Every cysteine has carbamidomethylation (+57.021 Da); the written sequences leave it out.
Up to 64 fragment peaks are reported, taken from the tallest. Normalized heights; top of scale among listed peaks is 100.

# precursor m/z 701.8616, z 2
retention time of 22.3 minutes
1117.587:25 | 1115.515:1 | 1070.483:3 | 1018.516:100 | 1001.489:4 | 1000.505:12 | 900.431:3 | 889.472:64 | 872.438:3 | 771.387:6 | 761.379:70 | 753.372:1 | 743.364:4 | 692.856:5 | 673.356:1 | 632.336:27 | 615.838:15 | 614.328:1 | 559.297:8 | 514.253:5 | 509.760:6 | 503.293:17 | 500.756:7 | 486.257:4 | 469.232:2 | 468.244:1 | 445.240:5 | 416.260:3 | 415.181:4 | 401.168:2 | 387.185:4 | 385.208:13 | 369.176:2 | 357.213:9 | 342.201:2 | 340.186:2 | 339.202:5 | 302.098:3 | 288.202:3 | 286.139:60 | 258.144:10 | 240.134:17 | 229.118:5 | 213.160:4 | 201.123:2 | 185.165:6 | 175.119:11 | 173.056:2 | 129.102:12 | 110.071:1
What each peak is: {"y1": 175.119, "y2": 288.202, "y3": 416.260, "y4": 503.293, "y5": 632.336, "y6": 761.379, "y7": 889.472, "y7^2": 445.240, "y8": 1018.516, "y8^2": 509.760, "y9": 1117.587, "y9^2": 559.297, "y10^2": 615.838, "y11^2": 673.356, "b2": 173.056, "b3": 286.139, "b4": 385.208, "b5": 514.253, "b7": 771.387, "b8": 900.431, "b10": 1115.515, "y5-H2O": 614.328, "y6-H2O": 743.364, "y8-H2O": 1000.505, "y8-NH3": 1001.489, "y8-H2O^2": 500.756, "b7-H2O": 753.372, "a3": 258.144, "a4": 357.213, "a5": 486.257, "a8": 872.438, "precursor-H2O^2": 692.856, "internal-LV-CO": 185.165, "internal-DL-CO": 201.123, "internal-LV": 213.160, "internal-DL": 229.118, "internal-LVE": 342.201, "internal-EKE-H2O": 369.176, "internal-EKE": 387.185}
Sequences that fit:
1. GDLVEKEESQIR, very strong, 99%
Calculated mass: 1401.7100 Da; Error: -0.9 ppm; Explained intensity: 91%; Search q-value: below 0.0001; Source protein: Altered inheritance of mitochondria protein 41 (AIM41, A0A8S9A0Y3); Residues: 128-139; Protein's organism: Sordaria macrospora

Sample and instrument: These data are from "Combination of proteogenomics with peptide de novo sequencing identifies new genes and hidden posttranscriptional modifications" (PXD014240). The analysed material came from Sordaria macrospora. Experimental condition: strain: R19027 (wild type); genotype: wild type; genome: PRJNA391581; material: mycelium; time: 7 days; medium: BMM liquid medium; method: trypsin digestion, pH 8. Proteolytic enzyme: trypsin.